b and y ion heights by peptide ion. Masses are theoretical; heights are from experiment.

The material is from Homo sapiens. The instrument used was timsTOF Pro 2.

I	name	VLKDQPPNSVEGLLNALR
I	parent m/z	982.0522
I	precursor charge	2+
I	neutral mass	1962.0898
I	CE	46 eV
  456.282 / 31.8 b4+
  584.340 / 100.0 b5+
  586.367 / 52.3 y5+
  681.393 / 38.2 b6+
  699.451 / 45.9 y6+
  756.473 / 62.4 y7+
  778.446 / 54.1 b7+
  892.489 / 28.2 b8+
  984.584 / 18.2 y9+
  1071.616 / 44.7 y10+
  1185.659 / 30.0 y11+
  1207.632 / 45.3 b11+
  1282.711 / 24.7 y12+
  1379.764 / 12.9 y13+
$$$$

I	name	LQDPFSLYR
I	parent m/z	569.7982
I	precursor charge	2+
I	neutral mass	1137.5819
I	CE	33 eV
  242.150 / 39.3 b2+
  338.182 / 23.2 y2+
  357.177 / 17.1 b3+
  451.266 / 78.9 y3+
  538.298 / 31.1 y4+
  685.367 / 21.4 y5+
  782.420 / 100.0 y6+
  897.446 / 29.6 y7+
  1025.505 / 22.5 y8+
$$$$

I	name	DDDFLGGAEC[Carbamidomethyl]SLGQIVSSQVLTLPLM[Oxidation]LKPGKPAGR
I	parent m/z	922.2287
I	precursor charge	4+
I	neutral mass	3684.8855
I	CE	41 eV
  493.157 / 46.7 b4+
  606.241 / 40.9 b5+
  640.879 / 58.4 y12++
  663.262 / 60.6 b6+
  682.399 / 30.7 y7+
  697.421 / 62.1 y13++
  747.945 / 62.1 y14++
  791.321 / 43.1 b8+
  804.487 / 100.0 y15++
  854.021 / 68.6 y16++
  918.050 / 36.5 y17++
  961.566 / 46.0 y18++
  1005.082 / 86.9 y19++
  1054.617 / 51.1 y20++
  1080.394 / 32.1 b10+
  1111.159 / 43.8 y21++
  1167.426 / 56.2 b11+
  1280.510 / 39.4 b12+
  1465.590 / 20.4 b14+
$$$$

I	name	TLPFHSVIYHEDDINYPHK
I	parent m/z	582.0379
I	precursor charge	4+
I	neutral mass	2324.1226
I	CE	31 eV
  381.224 / 57.9 y3+
  544.288 / 40.7 y4+
  634.289 / 69.3 y10++
  658.331 / 52.9 y5+
  715.820 / 78.6 y11++
  771.415 / 62.8 y6+
  772.362 / 100.0 y12++
  821.897 / 70.0 y13++
  865.413 / 70.7 y14++
  886.442 / 30.7 y7+
  891.428 / 37.9 b15++
  933.942 / 55.7 y15++
  1001.469 / 35.7 y8+
  1021.486 / 36.4 b17++
$$$$

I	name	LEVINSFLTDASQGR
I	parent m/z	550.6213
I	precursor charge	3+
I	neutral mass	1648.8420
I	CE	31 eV
  243.134 / 60.5 b2+
  342.202 / 30.3 b3+
  447.231 / 54.9 y4+
  455.286 / 33.1 b4+
  518.268 / 52.8 y5+
  569.329 / 77.4 b5+
  633.295 / 83.1 y6+
  656.361 / 100.0 b6+
  734.343 / 37.3 y7+
  847.427 / 35.9 y8+
$$$$

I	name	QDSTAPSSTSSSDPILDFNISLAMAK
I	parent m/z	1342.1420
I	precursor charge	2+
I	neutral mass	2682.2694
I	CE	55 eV
  420.228 / 100.0 y4+
  503.210 / 35.9 b5+
  533.312 / 25.9 y5+
  600.262 / 18.3 b6+
  620.344 / 33.9 y6+
  687.294 / 17.5 b7+
  733.428 / 31.1 y7+
  774.326 / 29.9 b8+
  847.471 / 20.7 y8+
  875.374 / 20.7 b9+
  962.406 / 28.7 b10+
  994.539 / 20.3 y9+
  1109.566 / 18.7 y10+
  1251.497 / 12.4 b13+
  1432.787 / 3.6 y13+
  1574.718 / 28.3 b16+
$$$$

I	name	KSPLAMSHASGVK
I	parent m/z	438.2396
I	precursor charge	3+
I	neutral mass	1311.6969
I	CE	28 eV
  216.134 / 100.0 b2+
  685.363 / 45.3 y7+
  816.403 / 46.9 y8+
  887.440 / 84.4 y9+
  1000.524 / 61.7 y10+
$$$$

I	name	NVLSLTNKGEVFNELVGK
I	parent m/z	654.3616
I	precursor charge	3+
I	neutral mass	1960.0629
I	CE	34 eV
  303.203 / 5.7 y3+
  327.203 / 39.8 b3+
  414.235 / 15.9 b4+
  416.287 / 32.4 y4+
  545.329 / 34.7 y5+
  546.290 / 52.8 y10++
  610.338 / 52.8 y11++
  651.856 / 42.0 b12++
  659.372 / 18.2 y6+
  667.359 / 65.9 y12++
  717.883 / 92.6 y13++
  742.409 / 52.8 b7+
  774.425 / 73.9 y14++
  806.441 / 46.0 y7+
  817.941 / 100.0 y15++
  874.483 / 45.5 y16++
  879.475 / 54.0 b16++
  905.509 / 37.5 y8+
  907.986 / 63.6 b17++
  924.017 / 39.2 y17++
  927.526 / 27.3 b9+
  1056.568 / 25.0 b10+
  1091.573 / 66.5 y10+
  1155.637 / 14.2 b11+
  1219.668 / 31.2 y11+
  1333.711 / 63.1 y12+
$$$$